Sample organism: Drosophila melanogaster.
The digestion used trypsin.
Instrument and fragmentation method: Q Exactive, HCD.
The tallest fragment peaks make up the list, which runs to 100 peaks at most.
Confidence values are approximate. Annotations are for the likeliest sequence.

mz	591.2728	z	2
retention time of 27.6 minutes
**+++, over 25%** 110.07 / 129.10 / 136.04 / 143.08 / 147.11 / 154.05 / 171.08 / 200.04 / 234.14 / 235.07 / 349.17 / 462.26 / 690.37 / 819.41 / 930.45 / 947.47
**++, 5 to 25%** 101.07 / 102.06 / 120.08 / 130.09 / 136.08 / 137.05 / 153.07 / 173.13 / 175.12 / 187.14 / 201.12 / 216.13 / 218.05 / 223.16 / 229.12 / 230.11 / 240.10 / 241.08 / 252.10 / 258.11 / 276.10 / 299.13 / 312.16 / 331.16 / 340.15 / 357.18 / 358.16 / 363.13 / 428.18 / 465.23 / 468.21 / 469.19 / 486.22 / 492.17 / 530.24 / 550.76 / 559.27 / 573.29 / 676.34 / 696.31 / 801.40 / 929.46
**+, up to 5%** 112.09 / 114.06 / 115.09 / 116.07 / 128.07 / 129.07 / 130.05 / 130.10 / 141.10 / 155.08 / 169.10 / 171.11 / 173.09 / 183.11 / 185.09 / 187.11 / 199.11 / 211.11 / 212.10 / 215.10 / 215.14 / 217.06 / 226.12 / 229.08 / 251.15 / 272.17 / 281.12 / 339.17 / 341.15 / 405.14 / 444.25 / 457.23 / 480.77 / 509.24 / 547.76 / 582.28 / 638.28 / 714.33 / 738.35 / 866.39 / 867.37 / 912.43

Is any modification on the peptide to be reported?
Yep: oxidation on M2.

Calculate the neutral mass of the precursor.
1180.531 Da = 2 × (m/z − 1.00728).

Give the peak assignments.
y1 +K (147.11) | y2 +S (234.14) | y3 +D (349.17) | y4 +L (462.26) | y6 +VE (690.37) | y7 +E (819.41) | y8 +Q (947.47) | y9++ +M[Oxidation] (547.76) | b2 +SM[Oxidation] (235.07) | b3 +Q (363.13) | b4 +E (492.17) | y1-H2O (129.10) | y1-NH3 (130.09) | y2-H2O (216.13) | y3-H2O (331.16) | y4-H2O (444.25) | y5-H2O (573.29) | y7-H2O (801.40) | y8-H2O (929.46) | y8-NH3 (930.45) | y8-H2O++ (465.23) | b2-CH4SO (171.08) | b2-H2O (217.06) | b3-CH4SO (299.13) | b4-CH4SO (428.18) | parent-CH4SO++ (559.27) | int QEV-H2O (339.17) | int EVE-H2O (340.15) | int QEV (357.18) | int EVE (358.16) | int M[Oxidation]QE (405.14) | int VELD (457.23) | int QEVE (486.22) | immonium Q (101.07) | immonium E (102.06)

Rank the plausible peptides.
SM[Oxidation]QEVELDSK [99%]

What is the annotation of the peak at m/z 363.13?
m/z 363.13: b3, the first 3 residues (SMQ), charge 1+.

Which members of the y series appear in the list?
y1, y2, y3, y4, y6, y7, y8 and y9.

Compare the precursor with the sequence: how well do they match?
Error in ppm: +2.4 (calculated m/z 591.2714).